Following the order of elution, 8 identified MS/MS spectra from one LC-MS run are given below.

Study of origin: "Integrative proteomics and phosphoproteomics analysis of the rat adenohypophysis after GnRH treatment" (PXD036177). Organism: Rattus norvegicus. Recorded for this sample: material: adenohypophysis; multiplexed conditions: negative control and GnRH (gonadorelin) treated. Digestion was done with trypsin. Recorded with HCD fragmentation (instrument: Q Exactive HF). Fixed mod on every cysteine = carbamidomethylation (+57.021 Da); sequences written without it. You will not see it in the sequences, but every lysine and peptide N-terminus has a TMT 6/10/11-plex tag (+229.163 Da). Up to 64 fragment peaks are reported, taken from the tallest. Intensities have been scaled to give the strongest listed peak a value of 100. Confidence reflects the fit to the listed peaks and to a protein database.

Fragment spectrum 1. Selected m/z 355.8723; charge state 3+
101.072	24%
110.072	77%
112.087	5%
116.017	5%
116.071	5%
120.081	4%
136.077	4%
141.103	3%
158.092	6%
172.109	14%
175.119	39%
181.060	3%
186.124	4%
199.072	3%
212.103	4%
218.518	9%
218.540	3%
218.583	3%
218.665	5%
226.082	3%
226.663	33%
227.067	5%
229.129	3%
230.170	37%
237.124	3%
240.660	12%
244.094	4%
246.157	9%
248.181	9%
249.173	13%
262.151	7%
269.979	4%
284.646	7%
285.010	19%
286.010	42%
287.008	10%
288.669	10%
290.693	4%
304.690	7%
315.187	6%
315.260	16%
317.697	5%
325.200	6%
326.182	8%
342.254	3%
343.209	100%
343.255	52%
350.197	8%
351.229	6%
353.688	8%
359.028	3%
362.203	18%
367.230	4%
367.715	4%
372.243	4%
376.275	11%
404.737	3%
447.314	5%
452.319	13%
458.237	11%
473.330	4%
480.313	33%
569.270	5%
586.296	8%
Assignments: 175.12 (y1 +R); 246.16 (y2 +A); 343.21 (y3 +P); 172.11 (y3++); 458.24 (y4 +D); 586.30 (y5 +Q); 343.26 (b1 +L); 480.31 (b2 +H); 240.66 (b2++); 304.69 (b3++ +Q); 362.20 (b4++ +D); 158.09 (y1-NH3); 229.13 (y2-NH3); 325.20 (y3-H2O); 326.18 (y3-NH3); 569.27 (y5-NH3); 284.65 (y5-H2O++); 353.69 (b4-NH3++); 315.26 (a1); 452.32 (a2); 350.20 (prec-NH3+++); 244.09 (internal QD); 101.07 (immonium Q); 110.07 (immonium H); 112.09 (immonium R-NH3); 230.17 (cleaved tag)
Top hit: LHQDPAR
Conf.: very high, 99%

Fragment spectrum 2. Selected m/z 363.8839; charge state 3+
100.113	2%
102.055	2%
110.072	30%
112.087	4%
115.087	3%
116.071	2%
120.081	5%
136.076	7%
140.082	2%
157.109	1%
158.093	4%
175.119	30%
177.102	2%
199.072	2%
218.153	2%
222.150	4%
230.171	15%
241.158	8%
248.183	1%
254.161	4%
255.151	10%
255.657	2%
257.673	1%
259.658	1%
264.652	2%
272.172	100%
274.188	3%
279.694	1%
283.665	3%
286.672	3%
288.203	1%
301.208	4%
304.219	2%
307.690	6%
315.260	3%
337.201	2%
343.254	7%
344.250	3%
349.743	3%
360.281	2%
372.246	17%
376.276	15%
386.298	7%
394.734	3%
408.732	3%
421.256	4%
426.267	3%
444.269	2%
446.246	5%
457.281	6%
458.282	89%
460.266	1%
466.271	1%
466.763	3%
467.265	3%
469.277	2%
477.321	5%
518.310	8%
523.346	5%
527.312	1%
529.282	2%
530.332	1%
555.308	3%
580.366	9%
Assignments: 175.12 (y1 +R); 274.19 (y2 +V); 421.26 (y3 +F); 518.31 (y4 +P); 259.66 (y4++); 222.15 (b2++ +GR); 286.67 (b3++ +E); 408.73 (b5++ +PF); 157.11 (y1-H2O); 158.09 (y1-NH3); 426.27 (b2-NH3); 555.31 (b3-NH3); 102.06 (immonium E); 112.09 (immonium R-NH3); 120.08 (immonium F); 230.17 (cleaved tag)
Top hit: GREPFVR
Conf.: high, 90%

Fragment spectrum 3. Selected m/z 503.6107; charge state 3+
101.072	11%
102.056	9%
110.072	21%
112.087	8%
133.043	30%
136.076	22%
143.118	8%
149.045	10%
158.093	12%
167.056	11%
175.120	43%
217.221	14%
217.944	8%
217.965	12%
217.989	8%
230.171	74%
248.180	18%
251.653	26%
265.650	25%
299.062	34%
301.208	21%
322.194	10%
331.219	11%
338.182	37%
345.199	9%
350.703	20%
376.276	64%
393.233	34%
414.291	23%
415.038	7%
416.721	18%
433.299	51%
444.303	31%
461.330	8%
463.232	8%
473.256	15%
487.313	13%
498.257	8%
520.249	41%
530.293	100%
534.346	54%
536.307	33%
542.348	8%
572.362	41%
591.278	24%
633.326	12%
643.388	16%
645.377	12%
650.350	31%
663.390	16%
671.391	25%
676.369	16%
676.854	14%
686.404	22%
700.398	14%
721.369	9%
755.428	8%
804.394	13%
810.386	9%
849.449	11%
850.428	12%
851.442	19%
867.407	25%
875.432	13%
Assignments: 376.28 (y1 +K); 433.30 (y2 +G); 534.35 (y3 +T); 663.39 (y4 +E); 331.22 (b1 +T); 444.30 (b2 +L); 572.36 (b3 +Q); 686.40 (b4 +N); 645.38 (y4-H2O); 101.07 (immonium Q); 102.06 (immonium E); 133.04 (immonium C(cam)); 230.17 (cleaved tag)
Top hit: TLQNCETGK
Conf.: very high, 99%
Probably co-isolated: YHLGCNCK, 3+, precursor 503.93. Ions: 530.29 (b2); 536.31 (y2); 650.35 (y3); 700.40 (b4); 810.39 (y4); 867.41 (y5)

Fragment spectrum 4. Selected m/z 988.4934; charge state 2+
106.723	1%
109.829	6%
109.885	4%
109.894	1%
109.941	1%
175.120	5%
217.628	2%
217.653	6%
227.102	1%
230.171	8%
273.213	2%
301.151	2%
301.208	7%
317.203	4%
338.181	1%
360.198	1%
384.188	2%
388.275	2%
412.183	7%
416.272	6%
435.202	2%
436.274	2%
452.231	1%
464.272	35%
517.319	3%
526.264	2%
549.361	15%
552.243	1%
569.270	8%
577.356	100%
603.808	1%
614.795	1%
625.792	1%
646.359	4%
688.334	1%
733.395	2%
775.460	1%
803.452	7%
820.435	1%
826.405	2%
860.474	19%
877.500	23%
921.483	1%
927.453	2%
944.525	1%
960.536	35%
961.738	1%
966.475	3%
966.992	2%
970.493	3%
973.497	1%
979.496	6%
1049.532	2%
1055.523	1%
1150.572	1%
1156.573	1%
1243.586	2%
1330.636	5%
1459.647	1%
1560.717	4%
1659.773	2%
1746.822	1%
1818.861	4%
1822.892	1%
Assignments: 175.12 (y1 +R); 338.18 (y2 +Y); 452.23 (y3 +N); 826.41 (y7); 927.45 (y8 +T); 1055.52 (y9 +Q); 1156.57 (y10 +T); 1243.59 (y11 +S); 1330.64 (y12 +S); 1459.65 (y13 +E); 1560.72 (y14 +T); 1659.77 (y15 +V); 317.20 (b1 +S); 416.27 (b2 +V); 517.32 (b3 +T); 646.36 (b4 +E); 733.40 (b5 +S); 820.44 (b6 +S); 921.48 (b7 +T); 1049.53 (b8 +Q); 1150.57 (b9 +T); 435.20 (y3-NH3); 388.28 (a2); 979.50 (prec-H2O++); 230.17 (cleaved tag)
Top hit: SVTESSTQTSSSINYR
Conf.: very high, 99%

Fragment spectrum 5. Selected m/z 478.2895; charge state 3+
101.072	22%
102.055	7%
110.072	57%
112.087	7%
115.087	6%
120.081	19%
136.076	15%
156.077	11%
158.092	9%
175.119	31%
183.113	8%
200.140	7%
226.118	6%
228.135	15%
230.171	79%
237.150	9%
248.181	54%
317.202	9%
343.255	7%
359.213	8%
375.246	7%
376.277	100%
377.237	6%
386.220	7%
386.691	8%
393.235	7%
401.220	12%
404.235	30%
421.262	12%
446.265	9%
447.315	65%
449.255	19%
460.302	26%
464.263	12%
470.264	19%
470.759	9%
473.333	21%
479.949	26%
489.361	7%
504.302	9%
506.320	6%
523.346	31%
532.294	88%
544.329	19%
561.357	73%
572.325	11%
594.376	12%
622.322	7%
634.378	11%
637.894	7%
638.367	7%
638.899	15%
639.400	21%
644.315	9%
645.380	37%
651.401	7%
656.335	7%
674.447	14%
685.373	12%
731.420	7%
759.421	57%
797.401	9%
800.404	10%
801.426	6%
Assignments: 376.28 (y1 +K); 561.36 (y3 +GQ); 317.20 (b1 +S); 404.24 (b2 +S); 532.29 (b3 +Q); 645.38 (b4 +L); 544.33 (y3-NH3); 386.22 (b2-H2O); 504.30 (a3); 101.07 (immonium Q); 230.17 (cleaved tag)
Top hit: SSQLQVGQK
Conf.: very high, 98%

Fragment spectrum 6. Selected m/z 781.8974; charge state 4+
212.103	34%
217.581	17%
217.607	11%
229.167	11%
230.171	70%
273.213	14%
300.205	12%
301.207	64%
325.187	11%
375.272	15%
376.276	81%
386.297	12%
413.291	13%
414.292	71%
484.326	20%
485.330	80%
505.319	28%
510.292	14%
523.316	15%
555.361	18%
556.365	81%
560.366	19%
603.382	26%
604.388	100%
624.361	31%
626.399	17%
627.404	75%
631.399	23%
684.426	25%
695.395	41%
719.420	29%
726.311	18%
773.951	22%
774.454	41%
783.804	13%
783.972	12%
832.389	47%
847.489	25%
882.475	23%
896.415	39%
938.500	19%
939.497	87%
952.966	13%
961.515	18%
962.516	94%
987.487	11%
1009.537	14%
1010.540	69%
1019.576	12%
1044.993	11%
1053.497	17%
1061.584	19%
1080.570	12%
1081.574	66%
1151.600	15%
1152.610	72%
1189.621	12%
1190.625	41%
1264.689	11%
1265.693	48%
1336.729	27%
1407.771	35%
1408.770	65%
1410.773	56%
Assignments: 376.28 (y1 +K); 523.32 (y2 +M(+15.99)); 624.36 (y3 +T); 695.40 (y4 +A); 1019.58 (y7 +PNI); 510.29 (y7++); 726.31 (b10++); 832.39 (b12++ +LV); 896.42 (b13++ +Q); 952.97 (b14++ +L); 1053.50 (b16++ +SN); 631.40 (y4-CH4SO); 1044.99 (b16-NH3++); 230.17 (cleaved tag)
Top hit: DLENHHNSDCLVQLSNPNIATM(+15.99)K
Conf.: high, 90%

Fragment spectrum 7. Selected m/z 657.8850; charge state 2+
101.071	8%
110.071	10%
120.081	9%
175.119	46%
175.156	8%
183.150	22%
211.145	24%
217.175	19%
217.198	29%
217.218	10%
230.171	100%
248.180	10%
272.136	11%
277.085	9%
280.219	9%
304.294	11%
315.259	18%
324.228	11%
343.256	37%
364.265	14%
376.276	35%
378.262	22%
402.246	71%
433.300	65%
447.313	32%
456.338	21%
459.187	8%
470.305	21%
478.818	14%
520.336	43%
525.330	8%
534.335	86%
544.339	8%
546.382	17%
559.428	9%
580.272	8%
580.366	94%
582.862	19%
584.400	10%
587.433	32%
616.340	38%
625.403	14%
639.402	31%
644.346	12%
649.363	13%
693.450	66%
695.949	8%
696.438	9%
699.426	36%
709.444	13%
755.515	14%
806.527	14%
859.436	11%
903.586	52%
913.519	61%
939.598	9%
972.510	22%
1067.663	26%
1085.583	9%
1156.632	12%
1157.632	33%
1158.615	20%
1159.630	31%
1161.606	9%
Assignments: 175.12 (y1 +R); 402.25 (y3 +IN); 616.34 (y5 +VD); 859.44 (y7 +QD); 972.51 (y8 +L); 343.26 (b1 +L); 456.34 (b2 +L); 584.40 (b3 +Q); 699.43 (b4 +D); 913.52 (b6 +VD); 272.14 (y2-NH3); 315.26 (a1); 649.36 (prec-NH3++); 101.07 (immonium Q); 230.17 (cleaved tag)
Top hit: LLQDVDINR
Conf.: very high, 99%
Probably co-isolated: KPAPSQPLLFGK, 3+, precursor 657.42. Ions: 376.28 (y1); 433.30 (y2); 580.37 (y3); 693.45 (y4); 755.52 (b3); 903.59 (y6); 939.60 (b5); 1067.66 (b6)

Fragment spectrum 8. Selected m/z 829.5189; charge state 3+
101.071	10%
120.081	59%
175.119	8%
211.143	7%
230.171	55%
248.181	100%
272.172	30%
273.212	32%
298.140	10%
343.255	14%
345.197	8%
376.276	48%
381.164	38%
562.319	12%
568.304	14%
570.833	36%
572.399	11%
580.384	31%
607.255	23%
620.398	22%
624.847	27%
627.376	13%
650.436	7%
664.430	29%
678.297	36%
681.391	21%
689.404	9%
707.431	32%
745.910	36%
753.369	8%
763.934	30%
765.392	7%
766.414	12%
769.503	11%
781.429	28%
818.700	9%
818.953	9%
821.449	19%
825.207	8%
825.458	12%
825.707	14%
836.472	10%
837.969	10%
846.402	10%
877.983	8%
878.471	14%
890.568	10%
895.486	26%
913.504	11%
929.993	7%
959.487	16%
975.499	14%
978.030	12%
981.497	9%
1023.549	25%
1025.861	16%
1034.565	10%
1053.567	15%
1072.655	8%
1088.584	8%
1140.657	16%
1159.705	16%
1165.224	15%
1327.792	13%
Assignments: 376.28 (y1 +K); 620.40 (y3 +PF); 707.43 (y4 +S); 836.47 (y5 +E); 1159.71 (y8 +PLL); 1327.79 (y10 +PA); 1072.66 (y15++); 343.26 (b1 +I); 580.38 (b6++); 664.43 (b8++ +PA); 769.50 (b10++ +PL); 890.57 (b12++ +LE); 101.07 (immonium Q); 120.08 (immonium F); 230.17 (cleaved tag)
Top hit: IFLAQKPAPLLESPFK
Conf.: very high, 99%